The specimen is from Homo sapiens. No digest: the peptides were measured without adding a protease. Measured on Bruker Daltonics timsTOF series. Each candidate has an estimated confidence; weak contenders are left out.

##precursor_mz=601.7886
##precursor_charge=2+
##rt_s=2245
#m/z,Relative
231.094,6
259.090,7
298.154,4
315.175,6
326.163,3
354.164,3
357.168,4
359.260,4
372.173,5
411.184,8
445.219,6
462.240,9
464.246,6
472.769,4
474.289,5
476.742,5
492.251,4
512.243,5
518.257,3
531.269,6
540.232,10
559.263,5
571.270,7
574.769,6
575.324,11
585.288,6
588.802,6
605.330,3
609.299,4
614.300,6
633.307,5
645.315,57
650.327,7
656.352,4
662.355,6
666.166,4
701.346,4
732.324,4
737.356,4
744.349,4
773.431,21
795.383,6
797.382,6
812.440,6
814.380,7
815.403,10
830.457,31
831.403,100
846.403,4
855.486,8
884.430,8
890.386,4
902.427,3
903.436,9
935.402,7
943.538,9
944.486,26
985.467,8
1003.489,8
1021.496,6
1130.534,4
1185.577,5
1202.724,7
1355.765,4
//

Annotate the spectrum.
645.315 → y5
831.403 → y6
944.486 → y7
259.090 → b2
372.173 → b3
1021.496 → b8
814.380 → y6-NH3
354.164 → b3-H2O
540.232 → b4-H2O
815.403 → b6-H2O
902.427 → b7-H2O
903.436 → b7-NH3
1003.489 → b8-H2O
231.094 → a2
315.175 → int. WK
462.240 → int. WKF
464.246 → int. KFST
575.324 → int. IWKF

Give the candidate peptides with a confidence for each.
EEIWKFSTY
Confidence: very high

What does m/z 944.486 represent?
m/z 944.486 = y7; the last 7 residues (IWKFSTY), charge 1+.

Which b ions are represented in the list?
b2, b3 and b8.

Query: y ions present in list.
y5, y6 and y7.